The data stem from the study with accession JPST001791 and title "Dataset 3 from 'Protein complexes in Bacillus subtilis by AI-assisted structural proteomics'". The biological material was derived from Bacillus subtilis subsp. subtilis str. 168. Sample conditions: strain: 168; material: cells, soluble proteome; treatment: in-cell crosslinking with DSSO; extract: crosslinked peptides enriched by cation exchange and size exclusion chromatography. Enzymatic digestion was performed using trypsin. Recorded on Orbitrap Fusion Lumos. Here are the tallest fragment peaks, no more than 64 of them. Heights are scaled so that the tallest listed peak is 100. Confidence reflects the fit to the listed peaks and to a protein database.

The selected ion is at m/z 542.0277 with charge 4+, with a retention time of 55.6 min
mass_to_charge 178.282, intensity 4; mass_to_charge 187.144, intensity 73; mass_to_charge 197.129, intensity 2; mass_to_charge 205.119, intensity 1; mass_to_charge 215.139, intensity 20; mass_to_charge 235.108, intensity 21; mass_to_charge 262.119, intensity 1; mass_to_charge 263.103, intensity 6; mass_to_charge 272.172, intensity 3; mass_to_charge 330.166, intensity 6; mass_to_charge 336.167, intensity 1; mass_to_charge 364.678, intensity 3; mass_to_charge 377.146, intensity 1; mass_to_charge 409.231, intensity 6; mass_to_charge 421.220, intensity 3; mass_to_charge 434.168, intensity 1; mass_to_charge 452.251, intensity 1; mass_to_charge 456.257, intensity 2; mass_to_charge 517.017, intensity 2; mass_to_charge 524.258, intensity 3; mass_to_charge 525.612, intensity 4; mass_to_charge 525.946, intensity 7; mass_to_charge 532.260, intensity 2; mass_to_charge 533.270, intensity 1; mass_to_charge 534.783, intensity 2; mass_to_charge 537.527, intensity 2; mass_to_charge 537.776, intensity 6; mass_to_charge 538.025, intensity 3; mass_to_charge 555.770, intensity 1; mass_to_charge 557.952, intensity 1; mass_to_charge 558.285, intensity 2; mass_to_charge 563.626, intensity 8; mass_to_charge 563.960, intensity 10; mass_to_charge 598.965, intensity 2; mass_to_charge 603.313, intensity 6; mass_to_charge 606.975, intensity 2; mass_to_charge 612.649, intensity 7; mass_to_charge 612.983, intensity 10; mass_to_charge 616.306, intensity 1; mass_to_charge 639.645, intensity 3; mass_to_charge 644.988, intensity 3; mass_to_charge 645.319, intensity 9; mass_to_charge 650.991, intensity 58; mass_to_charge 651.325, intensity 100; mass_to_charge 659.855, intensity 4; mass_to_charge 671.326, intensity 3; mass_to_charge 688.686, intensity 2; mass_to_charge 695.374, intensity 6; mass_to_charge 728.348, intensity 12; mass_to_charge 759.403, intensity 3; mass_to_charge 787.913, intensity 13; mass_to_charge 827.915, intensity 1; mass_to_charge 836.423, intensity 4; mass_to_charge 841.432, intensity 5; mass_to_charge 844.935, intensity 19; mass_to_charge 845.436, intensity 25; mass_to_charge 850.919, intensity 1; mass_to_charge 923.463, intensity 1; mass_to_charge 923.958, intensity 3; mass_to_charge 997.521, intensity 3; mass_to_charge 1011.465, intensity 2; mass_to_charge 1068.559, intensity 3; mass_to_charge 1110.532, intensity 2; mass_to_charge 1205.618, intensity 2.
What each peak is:
- y2 +PR, 272.172
- y3 +H, 409.231
- y3(2+), 205.119
- y4 +D, 524.258
- y5 +F, 671.326
- y5(2+), 336.167
- y6 +G, 728.348
- y6(2+), 364.678
- y7 +L, 841.432
- y7(2+), 421.220
- y9 +GV, 997.521
- y10 +A, 1068.559
- y10(2+), 534.783
- y11 +H, 1205.618
- y11(2+), 603.313
- y12(2+) +L, 659.855
- y13(2+) +A, 695.374
- y14(2+) +Q, 759.403
- y15(2+) +G, 787.913
- y15(3+), 525.612
- y16(2+) +N, 844.935
- y16(3+), 563.626
- y17(3+) +F, 612.649
- y18(3+) +D, 650.991
- y19(3+) +I, 688.686
- b2 +TI, 215.139
- b3 +D, 330.166
- y16-NH3(2+), 836.423
- b2-H2O, 197.129
- a2, 187.144
- parent-H2O(4+), 537.527
- parent-NH3(4+), 537.776
- DF-CO internal, 235.108
- FN internal, 262.119
- DF internal, 263.103
- DFN internal, 377.146
- DFNG internal, 434.168
- y15(3+) M+1, 525.946
- parent-NH3(4+) M+1, 538.025
- y16(3+) M+1, 563.960
- y17(3+) M+1, 612.983
- y18(3+) M+1, 651.325
- y16(2+) M+1, 845.436
Best candidate: TIDFNGQALHAGVLGFDHPR
ID confidence: 99%
Modified residues: none
Chemical formula: C97H145N29O28
Monoisotopic mass: 2164.0814 Da
Cleavages seen: 17 of 19
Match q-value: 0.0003
Protein: Uncharacterized RNA pseudouridine synthase YlyB (ylyB, Q45480)
Location: 258-277
Taxon: Bacillus subtilis
Residues the ladder does not order: G12-V13, P19-R20